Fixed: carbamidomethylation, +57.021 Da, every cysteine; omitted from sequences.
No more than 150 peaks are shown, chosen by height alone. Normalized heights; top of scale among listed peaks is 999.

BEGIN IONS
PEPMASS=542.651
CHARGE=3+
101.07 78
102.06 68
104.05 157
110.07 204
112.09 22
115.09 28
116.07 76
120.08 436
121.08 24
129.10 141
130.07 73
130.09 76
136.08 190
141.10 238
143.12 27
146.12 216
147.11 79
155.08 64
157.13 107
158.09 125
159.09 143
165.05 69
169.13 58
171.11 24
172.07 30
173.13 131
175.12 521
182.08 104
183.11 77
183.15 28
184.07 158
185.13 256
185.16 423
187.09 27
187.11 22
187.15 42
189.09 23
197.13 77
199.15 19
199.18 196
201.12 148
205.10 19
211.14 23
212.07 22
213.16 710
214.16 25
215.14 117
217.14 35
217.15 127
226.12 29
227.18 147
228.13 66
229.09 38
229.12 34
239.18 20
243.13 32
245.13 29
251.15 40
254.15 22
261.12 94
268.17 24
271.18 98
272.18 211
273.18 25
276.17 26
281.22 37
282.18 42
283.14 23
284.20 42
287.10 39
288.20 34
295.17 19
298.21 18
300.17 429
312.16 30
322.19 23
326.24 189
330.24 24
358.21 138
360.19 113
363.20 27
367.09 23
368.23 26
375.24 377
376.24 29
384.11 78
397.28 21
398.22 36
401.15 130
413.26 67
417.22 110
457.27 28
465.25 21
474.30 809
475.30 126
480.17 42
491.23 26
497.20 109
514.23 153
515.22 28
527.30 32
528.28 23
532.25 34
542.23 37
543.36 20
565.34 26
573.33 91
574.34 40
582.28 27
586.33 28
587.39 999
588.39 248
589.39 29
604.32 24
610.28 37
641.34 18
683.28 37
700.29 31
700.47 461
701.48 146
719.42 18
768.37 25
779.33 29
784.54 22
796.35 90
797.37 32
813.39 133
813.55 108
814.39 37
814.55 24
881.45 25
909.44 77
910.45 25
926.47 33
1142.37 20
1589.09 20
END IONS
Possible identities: {"IWINNGDIILVSLR": 0.99}
Modified residues: none | Molecular formula: C75H124N20O20 | Theoretical neutral mass: 1624.9301 Da | Bond coverage: 11 of 13 | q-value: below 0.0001
Peak labels: y1 = 175.12, y2 = 288.20, y3 = 375.24, y4 = 474.30, y5 = 587.39, y6 = 700.47, y7 = 813.55, b2 = 300.17, b3 = 413.26, b4 = 527.30, b5 = 641.34, b7 = 813.39, b8 = 926.47, y1-NH3 = 158.09, y2-NH3 = 271.18, y3-NH3 = 358.21, y4-NH3 = 457.27, b7-NH3 = 796.35, b8-NH3 = 909.44, a2 = 272.18, int NGD = 287.10, int ILV = 326.24, immonium R-NH3 = 112.09, immonium W = 159.09, a2+i = 273.18, y3+i = 376.24, y4+i = 475.30, y5+i = 588.39, y5+2i = 589.39, y6+i = 701.48, b7+i = 814.39, y7+i = 814.55, b8-NH3+i = 910.45

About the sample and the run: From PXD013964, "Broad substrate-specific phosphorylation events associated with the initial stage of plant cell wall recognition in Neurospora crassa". Organism: Neurospora crassa. Conditions of this sample: strain: FGSC 2489; genotype: wild type; medium: Vogel's salts, pre-grown on 2% sucrose; treatment: D-galacturonic acid + L-rhamnose; dose: 1 mM each; time: 2 minute. The sample was digested using trypsin. The measurements were made on Q Exactive.